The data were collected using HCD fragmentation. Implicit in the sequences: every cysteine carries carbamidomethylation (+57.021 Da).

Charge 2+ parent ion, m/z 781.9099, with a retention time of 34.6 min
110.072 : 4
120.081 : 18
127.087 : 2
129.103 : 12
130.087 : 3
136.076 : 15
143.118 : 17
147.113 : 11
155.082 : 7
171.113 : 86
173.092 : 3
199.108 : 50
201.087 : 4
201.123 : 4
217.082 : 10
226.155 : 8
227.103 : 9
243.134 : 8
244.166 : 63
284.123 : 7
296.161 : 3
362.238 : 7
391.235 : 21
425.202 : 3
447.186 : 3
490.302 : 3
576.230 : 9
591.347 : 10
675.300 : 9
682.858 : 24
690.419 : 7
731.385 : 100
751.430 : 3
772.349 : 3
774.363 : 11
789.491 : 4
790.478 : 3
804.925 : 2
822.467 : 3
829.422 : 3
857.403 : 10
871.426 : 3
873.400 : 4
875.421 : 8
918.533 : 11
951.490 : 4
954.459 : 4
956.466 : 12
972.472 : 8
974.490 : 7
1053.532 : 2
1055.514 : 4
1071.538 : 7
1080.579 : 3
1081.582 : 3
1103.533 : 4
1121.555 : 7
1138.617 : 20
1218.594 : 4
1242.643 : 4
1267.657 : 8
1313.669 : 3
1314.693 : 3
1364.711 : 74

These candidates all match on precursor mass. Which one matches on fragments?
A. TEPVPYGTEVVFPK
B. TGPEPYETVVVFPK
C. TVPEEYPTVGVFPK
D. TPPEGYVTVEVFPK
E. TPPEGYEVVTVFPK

Final answer: E, TPPEGYEVVTVFPK. b and y ion matches: 5 for A, 8 for B, 6 for C, 14 for D and 18 for E.

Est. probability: 0.99
Fragment matches: 731.39: y13 2+; 171.11: a2; 1364.71: y12; 244.17: y2; 199.11: b2; 682.86: y12 2+; 391.24: y3; 1138.62: y10; 120.08: Imm-F; 136.08: Imm-Y; 129.10: y1-H2O; 918.53: y8; 147.11: y1; 591.35: y5; 227.10: internal-PE; 675.30: internal-PEGYEV; 576.23: internal-PEGYE; 972.47: b9; 1267.66: y11; 226.16: y2-H2O; 690.42: y6; 284.12: internal-PEG; 954.46: b9-H2O; 1055.51: b10-H2O; 873.40: b8; 789.49: y7; 201.12: internal-VT; 130.09: y1-NH3; 490.30: y4; 447.19: internal-PEGY; 296.16: b3; 425.20: b4